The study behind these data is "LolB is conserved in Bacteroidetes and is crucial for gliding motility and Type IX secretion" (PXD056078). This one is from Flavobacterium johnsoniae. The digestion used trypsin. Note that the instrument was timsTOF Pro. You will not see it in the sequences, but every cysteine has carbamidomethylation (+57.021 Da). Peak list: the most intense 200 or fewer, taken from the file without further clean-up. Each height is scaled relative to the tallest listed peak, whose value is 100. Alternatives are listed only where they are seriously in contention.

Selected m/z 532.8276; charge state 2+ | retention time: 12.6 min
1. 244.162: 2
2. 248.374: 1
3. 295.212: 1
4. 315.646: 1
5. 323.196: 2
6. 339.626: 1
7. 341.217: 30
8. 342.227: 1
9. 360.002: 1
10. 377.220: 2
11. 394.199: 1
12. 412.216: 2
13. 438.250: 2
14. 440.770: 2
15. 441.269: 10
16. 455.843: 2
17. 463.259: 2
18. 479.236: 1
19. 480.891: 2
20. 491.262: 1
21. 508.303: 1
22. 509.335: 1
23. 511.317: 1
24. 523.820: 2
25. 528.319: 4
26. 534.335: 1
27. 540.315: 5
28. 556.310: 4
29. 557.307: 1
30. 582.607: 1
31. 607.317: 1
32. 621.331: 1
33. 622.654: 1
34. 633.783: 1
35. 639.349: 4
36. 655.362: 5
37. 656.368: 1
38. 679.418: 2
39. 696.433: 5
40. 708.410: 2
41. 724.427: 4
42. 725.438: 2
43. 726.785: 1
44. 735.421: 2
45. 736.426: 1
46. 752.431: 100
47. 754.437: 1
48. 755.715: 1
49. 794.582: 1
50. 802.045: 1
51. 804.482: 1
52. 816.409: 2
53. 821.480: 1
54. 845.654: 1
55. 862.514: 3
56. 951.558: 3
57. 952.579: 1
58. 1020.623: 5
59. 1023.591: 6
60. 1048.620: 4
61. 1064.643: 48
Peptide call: LAKPVGGTPPK
P(correct): 99%
Mods: none
Explained intensity: 73%
Backbone bonds with an ion: 7 of 10
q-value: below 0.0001
Measured neutral mass: 1063.641 Da
Residues whose order the peaks leave open: G6-T8, P10-K11
Assigned peaks: [(244.16, "y2"), (295.21, "b3-H2O"), (341.22, "y3"), (412.22, "internal PVGGT"), (440.77, "y9^2"), (509.34, "b5"), (523.82, "parent-H2O^2"), (556.31, "y6"), (655.36, "y7"), (656.37, "y7+i"), (696.43, "a8"), (724.43, "b8"), (752.43, "y8"), (821.48, "b9"), (862.51, "y9-H2O"), (951.56, "y10"), (1064.64, "parent")]